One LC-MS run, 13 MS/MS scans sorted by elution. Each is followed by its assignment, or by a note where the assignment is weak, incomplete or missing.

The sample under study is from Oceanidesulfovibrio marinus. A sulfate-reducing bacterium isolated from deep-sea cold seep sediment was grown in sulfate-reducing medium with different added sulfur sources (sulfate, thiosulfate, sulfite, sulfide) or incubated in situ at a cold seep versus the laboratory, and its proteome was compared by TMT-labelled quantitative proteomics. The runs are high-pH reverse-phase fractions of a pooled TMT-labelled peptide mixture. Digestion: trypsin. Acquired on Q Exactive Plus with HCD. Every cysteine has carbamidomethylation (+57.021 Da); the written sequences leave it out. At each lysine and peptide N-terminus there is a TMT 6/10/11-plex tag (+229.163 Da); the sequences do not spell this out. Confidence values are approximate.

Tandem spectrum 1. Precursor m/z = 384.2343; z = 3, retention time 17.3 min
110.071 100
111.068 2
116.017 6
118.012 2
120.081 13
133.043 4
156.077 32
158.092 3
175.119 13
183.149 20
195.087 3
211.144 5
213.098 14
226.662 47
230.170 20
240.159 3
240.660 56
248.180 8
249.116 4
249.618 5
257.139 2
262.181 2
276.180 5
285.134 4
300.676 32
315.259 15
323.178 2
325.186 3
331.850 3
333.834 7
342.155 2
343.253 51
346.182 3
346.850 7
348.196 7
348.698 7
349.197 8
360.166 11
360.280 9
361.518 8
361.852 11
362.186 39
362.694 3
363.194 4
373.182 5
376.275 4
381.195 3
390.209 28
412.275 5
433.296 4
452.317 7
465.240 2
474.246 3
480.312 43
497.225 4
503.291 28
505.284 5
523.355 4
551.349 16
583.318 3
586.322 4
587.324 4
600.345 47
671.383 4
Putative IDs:
1) IHAPINTR: 0.99
Assignments: 110.071 -> H immonium, 158.092 -> y1-NH3, 175.119 -> y1, 183.149 -> internal PI-CO, 211.144 -> internal PI, 230.170 -> tag ion, 240.660 -> b2++, 276.180 -> b3++, 300.676 -> y5++, 315.259 -> a1, 325.186 -> internal PIN, 343.253 -> b1, 373.182 -> y3-NH3, 390.209 -> y3, 452.317 -> a2, 480.312 -> b2, 503.291 -> y4, 523.355 -> a3, 551.349 -> b3, 583.318 -> y5-NH3, 600.345 -> y5, 671.383 -> y6

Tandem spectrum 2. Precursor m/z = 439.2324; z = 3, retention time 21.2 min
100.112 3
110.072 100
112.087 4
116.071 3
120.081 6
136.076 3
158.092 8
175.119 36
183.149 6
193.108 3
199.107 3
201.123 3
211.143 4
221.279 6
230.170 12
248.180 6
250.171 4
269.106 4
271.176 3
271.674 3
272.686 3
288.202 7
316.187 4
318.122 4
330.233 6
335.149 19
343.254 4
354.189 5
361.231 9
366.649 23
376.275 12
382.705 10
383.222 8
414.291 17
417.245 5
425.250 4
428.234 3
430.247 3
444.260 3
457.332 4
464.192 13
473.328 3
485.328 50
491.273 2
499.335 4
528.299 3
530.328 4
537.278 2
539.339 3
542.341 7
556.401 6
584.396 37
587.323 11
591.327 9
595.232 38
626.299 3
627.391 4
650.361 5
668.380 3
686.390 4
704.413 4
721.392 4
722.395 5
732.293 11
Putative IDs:
1) LAAVHMECR: 0.99
Assignments: 110.072 -> H immonium, 112.087 -> R-NH3 immonium, 158.092 -> y1-NH3, 175.119 -> y1, 230.170 -> tag ion, 269.106 -> internal HM, 318.122 -> y2-NH3, 335.149 -> y2, 343.254 -> b1, 361.231 -> b5++, 366.649 -> y5++, 414.291 -> b2, 457.332 -> a3, 464.192 -> y3, 485.328 -> b3, 491.273 -> b7++, 556.401 -> a4, 584.396 -> b4, 595.232 -> y4, 732.293 -> y5

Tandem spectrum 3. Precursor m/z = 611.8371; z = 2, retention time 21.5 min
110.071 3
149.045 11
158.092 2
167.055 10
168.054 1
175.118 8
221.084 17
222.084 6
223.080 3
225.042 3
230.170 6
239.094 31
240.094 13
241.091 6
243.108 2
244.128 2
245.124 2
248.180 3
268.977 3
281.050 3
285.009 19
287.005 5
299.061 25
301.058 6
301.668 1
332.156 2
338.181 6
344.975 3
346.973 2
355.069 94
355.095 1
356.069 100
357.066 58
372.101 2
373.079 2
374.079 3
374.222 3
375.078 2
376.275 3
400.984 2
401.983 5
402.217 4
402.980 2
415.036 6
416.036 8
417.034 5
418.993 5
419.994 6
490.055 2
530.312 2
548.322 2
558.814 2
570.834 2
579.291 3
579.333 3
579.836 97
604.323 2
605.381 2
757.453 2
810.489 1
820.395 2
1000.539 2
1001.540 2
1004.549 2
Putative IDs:
1) GDM(ox)VILSSR: 0.90
Assignments: 158.092 -> y1-NH3, 175.118 -> y1, 230.170 -> tag ion, 245.124 -> y2-NH3, 332.156 -> y3-NH3, 374.222 -> a2, 402.217 -> b2, 579.836 -> prec-CH4SO++, 757.453 -> y7-CH4SO, 810.489 -> b6-CH4SO

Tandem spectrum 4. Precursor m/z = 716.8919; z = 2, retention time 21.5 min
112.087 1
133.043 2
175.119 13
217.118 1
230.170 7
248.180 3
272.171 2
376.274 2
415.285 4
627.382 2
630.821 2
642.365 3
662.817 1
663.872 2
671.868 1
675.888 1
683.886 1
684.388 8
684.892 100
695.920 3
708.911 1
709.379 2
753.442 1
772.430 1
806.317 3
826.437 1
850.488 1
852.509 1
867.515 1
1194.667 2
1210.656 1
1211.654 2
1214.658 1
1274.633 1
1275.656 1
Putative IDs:
1) GM(ox)VQGVVVGADR: 0.60
Assignments: 112.087 -> R-NH3 immonium, 175.119 -> y1, 230.170 -> tag ion, 684.892 -> prec-CH4SO++, 753.442 -> b6-CH4SO, 772.430 -> y8, 852.509 -> b7-CH4SO, 1194.667 -> b11-CH4SO

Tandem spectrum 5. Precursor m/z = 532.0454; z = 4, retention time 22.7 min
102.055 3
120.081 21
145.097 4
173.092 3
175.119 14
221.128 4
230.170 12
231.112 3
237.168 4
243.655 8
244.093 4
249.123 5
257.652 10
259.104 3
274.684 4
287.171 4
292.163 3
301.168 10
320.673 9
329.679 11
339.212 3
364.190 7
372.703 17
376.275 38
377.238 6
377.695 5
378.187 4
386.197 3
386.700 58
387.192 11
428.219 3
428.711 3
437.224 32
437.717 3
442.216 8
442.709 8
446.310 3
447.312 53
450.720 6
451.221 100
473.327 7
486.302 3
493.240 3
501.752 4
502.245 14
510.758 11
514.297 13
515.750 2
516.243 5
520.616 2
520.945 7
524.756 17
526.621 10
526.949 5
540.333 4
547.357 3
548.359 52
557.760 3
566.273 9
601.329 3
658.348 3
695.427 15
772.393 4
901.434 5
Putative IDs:
1) AAPAPEASASTAETPAPK: 0.60
Assignments: 102.055 -> E immonium, 230.170 -> tag ion, 237.168 -> y2++, 376.275 -> y1, 473.327 -> y2, 540.333 -> b4, 601.329 -> y10++
Apparently also in the isolation window: FHSGNEFTAK [z=3] - 447.312 -> y2, 514.297 -> b2, 548.359 -> y3, 658.348 -> b4, 695.427 -> y4, 772.393 -> b5, 901.434 -> b6

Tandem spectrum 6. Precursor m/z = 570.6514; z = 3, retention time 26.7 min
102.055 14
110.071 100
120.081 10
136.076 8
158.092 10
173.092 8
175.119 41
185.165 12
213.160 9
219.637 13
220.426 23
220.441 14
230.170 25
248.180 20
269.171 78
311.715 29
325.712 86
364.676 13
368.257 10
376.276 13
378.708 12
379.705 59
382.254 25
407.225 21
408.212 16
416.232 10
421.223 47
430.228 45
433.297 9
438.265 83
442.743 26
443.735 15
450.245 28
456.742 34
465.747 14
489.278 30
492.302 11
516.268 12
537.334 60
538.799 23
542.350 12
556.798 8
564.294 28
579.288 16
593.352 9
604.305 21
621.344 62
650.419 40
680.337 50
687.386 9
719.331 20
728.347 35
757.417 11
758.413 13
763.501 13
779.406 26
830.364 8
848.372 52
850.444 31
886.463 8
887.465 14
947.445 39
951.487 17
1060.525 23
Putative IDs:
1) AHVLLVEDDSQVR: 0.99
Assignments: 102.055 -> E immonium, 110.071 -> H immonium, 158.092 -> y1-NH3, 175.119 -> y1, 185.165 -> internal VL-CO, 213.160 -> internal VL, 219.637 -> b2++, 230.170 -> tag ion, 269.171 -> b3++, 325.712 -> b4++, 382.254 -> b5++, 438.265 -> b2, 489.278 -> y4, 537.334 -> b3, 604.305 -> y5, 650.419 -> b4, 719.331 -> y6, 763.501 -> b5, 830.364 -> y7-H2O, 848.372 -> y7, 947.445 -> y8, 1060.525 -> y9
Apparently also in the isolation window: VYEHTAVTEAFGR [z=3] - 450.245 -> y4, 492.302 -> b2, 579.288 -> y5, 621.344 -> b3, 680.337 -> y6, 779.406 -> y7, 850.444 -> y8, 951.487 -> y9

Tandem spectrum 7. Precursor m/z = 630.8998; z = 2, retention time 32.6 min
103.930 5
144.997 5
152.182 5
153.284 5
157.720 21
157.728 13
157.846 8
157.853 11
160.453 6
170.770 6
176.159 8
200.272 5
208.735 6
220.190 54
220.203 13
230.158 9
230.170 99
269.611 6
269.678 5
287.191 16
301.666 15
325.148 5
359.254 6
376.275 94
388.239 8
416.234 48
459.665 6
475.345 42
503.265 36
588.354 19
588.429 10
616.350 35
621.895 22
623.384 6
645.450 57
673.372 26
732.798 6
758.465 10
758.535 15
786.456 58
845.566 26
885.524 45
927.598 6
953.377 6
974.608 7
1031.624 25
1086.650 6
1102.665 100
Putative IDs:
1) GESLGLVK: 0.99
Assignments: 230.170 -> tag ion, 287.191 -> b1, 376.275 -> y1, 388.239 -> a2, 416.234 -> b2, 475.345 -> y2, 503.265 -> b3, 588.354 -> a4, 588.429 -> y3, 616.350 -> b4, 621.895 -> prec-H2O++, 645.450 -> y4, 673.372 -> b5, 758.465 -> a6, 758.535 -> y5, 786.456 -> b6, 845.566 -> y6, 885.524 -> b7, 974.608 -> y7

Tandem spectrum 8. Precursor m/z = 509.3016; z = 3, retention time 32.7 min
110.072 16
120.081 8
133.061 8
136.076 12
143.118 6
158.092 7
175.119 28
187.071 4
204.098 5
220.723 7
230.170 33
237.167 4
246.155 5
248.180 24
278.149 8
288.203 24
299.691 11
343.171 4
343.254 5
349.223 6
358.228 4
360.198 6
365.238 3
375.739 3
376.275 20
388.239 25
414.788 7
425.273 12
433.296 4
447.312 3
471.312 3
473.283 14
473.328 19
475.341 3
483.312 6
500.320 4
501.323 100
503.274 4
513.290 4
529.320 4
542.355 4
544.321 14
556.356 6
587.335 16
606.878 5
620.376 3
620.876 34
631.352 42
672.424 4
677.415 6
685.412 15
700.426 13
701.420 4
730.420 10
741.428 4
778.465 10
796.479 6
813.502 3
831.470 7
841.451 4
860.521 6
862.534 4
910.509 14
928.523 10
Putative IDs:
1) ASLPPTVSAINAR: 0.99
Assignments: 158.092 -> y1-NH3, 175.119 -> y1, 230.170 -> tag ion, 246.155 -> y2, 343.171 -> y3-NH3, 360.198 -> y3, 388.239 -> b2, 473.283 -> y4, 473.328 -> a3, 483.312 -> b3-H2O, 501.323 -> b3, 513.290 -> y10++, 544.321 -> y5, 631.352 -> y6, 677.415 -> b5-H2O, 730.420 -> y7, 778.465 -> b6-H2O, 796.479 -> b6, 831.470 -> y8, 910.509 -> y9-H2O, 928.523 -> y9

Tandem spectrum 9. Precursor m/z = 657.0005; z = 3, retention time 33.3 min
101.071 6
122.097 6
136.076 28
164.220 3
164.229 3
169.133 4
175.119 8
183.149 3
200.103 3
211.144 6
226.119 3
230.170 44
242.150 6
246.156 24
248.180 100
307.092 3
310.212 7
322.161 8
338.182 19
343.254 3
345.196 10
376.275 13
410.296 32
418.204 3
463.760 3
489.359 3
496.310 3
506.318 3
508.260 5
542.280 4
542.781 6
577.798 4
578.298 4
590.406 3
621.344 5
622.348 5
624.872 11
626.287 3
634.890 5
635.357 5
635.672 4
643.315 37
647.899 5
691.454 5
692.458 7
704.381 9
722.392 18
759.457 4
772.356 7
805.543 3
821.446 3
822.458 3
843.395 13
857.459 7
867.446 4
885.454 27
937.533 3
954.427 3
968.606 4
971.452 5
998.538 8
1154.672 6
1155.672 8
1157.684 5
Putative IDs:
1) LYESYIQAEPQGDAR: 0.99
Assignments: 101.071 -> Q immonium, 136.076 -> Y immonium, 175.119 -> y1, 230.170 -> tag ion, 246.156 -> y2, 322.161 -> y6++, 343.254 -> b1, 418.204 -> y4, 506.318 -> b2, 626.287 -> y6-NH3, 635.357 -> b3, 643.315 -> y6, 704.381 -> b4-H2O, 722.392 -> b4, 772.356 -> y7, 843.395 -> y8, 857.459 -> a5, 867.446 -> b5-H2O, 885.454 -> b5, 954.427 -> y9-NH3, 971.452 -> y9, 998.538 -> b6

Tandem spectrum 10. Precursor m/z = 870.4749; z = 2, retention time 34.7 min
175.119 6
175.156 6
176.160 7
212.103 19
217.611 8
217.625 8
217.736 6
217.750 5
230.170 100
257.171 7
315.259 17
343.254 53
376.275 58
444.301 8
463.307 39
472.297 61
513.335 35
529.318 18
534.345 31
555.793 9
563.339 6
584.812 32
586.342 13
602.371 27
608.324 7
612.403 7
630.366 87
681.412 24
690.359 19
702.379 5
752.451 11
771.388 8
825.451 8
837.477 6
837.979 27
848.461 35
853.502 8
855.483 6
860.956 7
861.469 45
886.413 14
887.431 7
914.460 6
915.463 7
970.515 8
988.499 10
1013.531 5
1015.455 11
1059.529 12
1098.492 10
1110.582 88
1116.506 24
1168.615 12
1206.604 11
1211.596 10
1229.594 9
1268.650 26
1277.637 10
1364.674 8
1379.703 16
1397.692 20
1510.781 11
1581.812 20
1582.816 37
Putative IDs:
1) LEGTPCTAFASK: 0.99
Assignments: 230.170 -> tag ion, 315.259 -> a1, 343.254 -> b1, 376.275 -> y1, 444.301 -> a2, 463.307 -> y2, 472.297 -> b2, 529.318 -> b3, 534.345 -> y3, 555.793 -> y8++, 602.371 -> a4, 630.366 -> b4, 681.412 -> y4, 752.451 -> y5, 853.502 -> y6, 861.469 -> prec-H2O++, 988.499 -> b7, 1013.531 -> y7, 1059.529 -> b8, 1110.582 -> y8, 1206.604 -> b9, 1268.650 -> y10, 1277.637 -> b10, 1364.674 -> b11, 1397.692 -> y11

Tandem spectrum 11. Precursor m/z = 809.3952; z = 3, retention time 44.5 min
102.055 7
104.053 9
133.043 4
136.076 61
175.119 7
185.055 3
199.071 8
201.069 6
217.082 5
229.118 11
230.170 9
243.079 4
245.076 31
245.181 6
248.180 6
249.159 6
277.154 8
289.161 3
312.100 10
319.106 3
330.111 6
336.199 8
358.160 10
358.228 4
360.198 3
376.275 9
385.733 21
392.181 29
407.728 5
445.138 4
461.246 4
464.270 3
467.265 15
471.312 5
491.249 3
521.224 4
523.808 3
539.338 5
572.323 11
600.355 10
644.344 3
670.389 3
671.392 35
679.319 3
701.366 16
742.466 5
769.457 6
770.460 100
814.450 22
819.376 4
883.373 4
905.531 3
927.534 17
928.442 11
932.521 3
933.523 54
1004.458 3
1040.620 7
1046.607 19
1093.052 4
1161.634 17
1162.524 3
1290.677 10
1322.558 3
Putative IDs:
1) DDALGILICGTGQGM(ox)AM(ox)TANR: 0.90
Assignments: 104.053 -> M immonium, 133.043 -> C(cam) immonium, 175.119 -> y1, 230.170 -> tag ion, 289.161 -> y2, 360.198 -> y3, 461.246 -> y4, 644.344 -> b4, 679.319 -> y6, 701.366 -> b5, 814.450 -> b6, 819.376 -> y8-CH4SO, 883.373 -> y8, 927.534 -> b7, 1004.458 -> y10-CH4SO, 1040.620 -> b8, 1162.524 -> y12-CH4SO, 1322.558 -> y13-CH4SO

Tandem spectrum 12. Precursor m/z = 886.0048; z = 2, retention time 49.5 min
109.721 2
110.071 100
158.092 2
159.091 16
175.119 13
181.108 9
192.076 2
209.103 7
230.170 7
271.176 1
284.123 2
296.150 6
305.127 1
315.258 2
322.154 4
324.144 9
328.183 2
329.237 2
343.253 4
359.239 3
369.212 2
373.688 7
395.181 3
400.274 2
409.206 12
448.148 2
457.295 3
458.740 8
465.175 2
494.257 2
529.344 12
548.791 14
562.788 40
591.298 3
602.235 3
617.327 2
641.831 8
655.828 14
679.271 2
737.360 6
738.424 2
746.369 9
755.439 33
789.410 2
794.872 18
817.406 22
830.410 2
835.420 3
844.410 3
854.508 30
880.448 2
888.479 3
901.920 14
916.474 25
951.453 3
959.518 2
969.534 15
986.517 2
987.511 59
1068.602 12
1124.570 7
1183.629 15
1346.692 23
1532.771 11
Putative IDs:
1) VAMALGEPVEGLSLR: 0.60
Assignments: 158.092 -> y1-NH3, 175.119 -> y1, 230.170 -> tag ion, 271.176 -> y2-NH3, 329.237 -> b1, 400.274 -> b2, 755.439 -> y7-H2O

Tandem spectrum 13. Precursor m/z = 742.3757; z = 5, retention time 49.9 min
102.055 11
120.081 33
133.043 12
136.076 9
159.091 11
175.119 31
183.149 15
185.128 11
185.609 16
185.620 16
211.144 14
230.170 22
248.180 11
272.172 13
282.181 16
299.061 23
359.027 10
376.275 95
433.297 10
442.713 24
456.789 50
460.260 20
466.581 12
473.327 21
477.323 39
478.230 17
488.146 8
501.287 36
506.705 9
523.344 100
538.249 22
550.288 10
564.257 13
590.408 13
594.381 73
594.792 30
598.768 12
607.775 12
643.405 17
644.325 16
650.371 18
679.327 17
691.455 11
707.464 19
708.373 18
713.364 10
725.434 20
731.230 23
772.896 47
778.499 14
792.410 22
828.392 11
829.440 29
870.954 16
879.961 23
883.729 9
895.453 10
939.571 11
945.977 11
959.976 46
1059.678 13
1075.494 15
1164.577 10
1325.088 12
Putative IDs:
1) GVDPDDETKEITCPCDDNEPLAALAFK: 0.99
Assignments: 102.055 -> E immonium, 120.081 -> F immonium, 133.043 -> C(cam) immonium, 183.149 -> internal PL-CO, 185.128 -> internal LA, 211.144 -> internal PL, 230.170 -> tag ion, 282.181 -> internal PLA, 376.275 -> y1, 488.146 -> internal PCDD, 501.287 -> b3, 523.344 -> y2, 594.381 -> y3, 707.464 -> y4, 708.373 -> b9++, 713.364 -> b5, 731.230 -> internal PCDDNE, 772.896 -> b10++, 778.499 -> y5, 828.392 -> b6, 829.440 -> b11++, 870.954 -> b12-H2O++, 879.961 -> b12++, 895.453 -> y14++, 959.976 -> b13++, 1059.678 -> y8, 1325.088 -> b19++
Apparently also in the isolation window: AM(ox)GPGETGELVFTTLTK [z=3] - 477.323 -> y2, 590.408 -> y3, 691.455 -> y4, 939.571 -> y6, 1075.494 -> b9